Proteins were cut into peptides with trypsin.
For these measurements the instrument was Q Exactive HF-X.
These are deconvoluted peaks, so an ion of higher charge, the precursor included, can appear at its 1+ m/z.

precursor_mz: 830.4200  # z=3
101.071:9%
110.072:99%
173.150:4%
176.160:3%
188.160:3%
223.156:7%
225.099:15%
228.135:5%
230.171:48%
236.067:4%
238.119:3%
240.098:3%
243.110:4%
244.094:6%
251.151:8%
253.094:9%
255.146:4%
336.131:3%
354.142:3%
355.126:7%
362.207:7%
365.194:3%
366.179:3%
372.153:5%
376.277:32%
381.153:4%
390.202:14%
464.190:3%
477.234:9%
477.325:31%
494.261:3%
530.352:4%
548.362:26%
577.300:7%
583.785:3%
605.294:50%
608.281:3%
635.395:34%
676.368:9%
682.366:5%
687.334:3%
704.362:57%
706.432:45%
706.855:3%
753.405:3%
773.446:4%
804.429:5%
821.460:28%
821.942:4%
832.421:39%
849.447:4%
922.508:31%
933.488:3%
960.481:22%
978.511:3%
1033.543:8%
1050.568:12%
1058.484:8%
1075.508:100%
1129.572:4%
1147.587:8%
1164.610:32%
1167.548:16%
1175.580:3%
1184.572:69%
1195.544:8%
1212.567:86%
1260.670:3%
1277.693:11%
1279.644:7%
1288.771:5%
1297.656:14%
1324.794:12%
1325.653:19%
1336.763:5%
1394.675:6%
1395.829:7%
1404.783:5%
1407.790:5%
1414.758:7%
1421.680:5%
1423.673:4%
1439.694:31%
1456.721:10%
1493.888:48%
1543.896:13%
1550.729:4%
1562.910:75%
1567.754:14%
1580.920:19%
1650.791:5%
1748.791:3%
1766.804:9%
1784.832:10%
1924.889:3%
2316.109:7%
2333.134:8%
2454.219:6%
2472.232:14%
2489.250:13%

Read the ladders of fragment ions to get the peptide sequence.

From precursor m/z 830.4200 and charge 3+, the neutral mass comes to 2488.238 Da.

y ladder, read from the C-terminal end, beginning with water plus a proton (19.018):
y1 376.277: +357.259 = K(+229.16)
y2 477.325: +101.048 = T
y3 548.362: +71.037 = A
y4 635.395: +87.033 = S
y5 706.432: +71.037 = A
y6 821.460: +115.028 = D
y7 922.508: +101.048 = T
y8 1050.568: +128.060 = Q
y9 1164.610: +114.042 = N
y10 1277.693: +113.083 = L/I
y11 1414.758: +137.065 = H
Gap between the last y ion and the whole peptide (MH+): 1074.49 = a gap that this step does not resolve

In the b series, reading runs from the N-terminus and begins at a proton (1.007):
b1 390.202: +389.195 = C(+57.02) with the terminal +229.16
b2 477.234: +87.032 = S
b3 605.294: +128.060 = Q
b4 704.362: +99.068 = V
b5 832.421: +128.059 = Q
b6 960.481: +128.060 = Q
b7 1075.508: +115.027 = D
b8 1212.567: +137.059 = H
b9 1325.653: +113.086 = L/I
b10 1439.694: +114.041 = N
b11 1567.754: +128.060 = Q

Sequence matched: (tmt)-C(cam)SQVQQDHLNQTDASATK(tmt) (theoretical mass 2488.238 Da). Telling L from I takes more than these masses.

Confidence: 99%
Annotated peaks:
101.071	imm. Q
110.072	imm. H
223.156	int HL-CO
225.099	int DH-CO
228.135	int QV
230.171	cleaved tag
243.110	int NQ
244.094	int QD
251.151	int HL
253.094	int DH
362.207	a1
365.194	int HLN
366.179	int DHL
372.153	int QQD
376.277	y1
381.153	int QDH
390.202	b1
477.234	b2
477.325	y2
530.352	y3-H2O
548.362	y3
577.300	a3
605.294	b3
635.395	y4
676.368	a4
687.334	b4-NH3
704.362	b4
706.432	y5
804.429	y6-NH3
821.460	y6
832.421	b5
922.508	y7
960.481	b6
1033.543	y8-NH3
1050.568	y8
1058.484	b7-NH3
1075.508	b7
1147.587	y9-NH3
1164.610	y9
1184.572	a8
1195.544	b8-NH3
1212.567	b8
1260.670	y10-NH3
1277.693	y10
1297.656	a9
1325.653	b9
1414.758	y11
1421.680	b10-H2O
1439.694	b10
1550.729	b11-NH3
1567.754	b11
1650.791	b12-H2O
1766.804	b13-NH3
1924.889	b15-NH3
2489.250	prec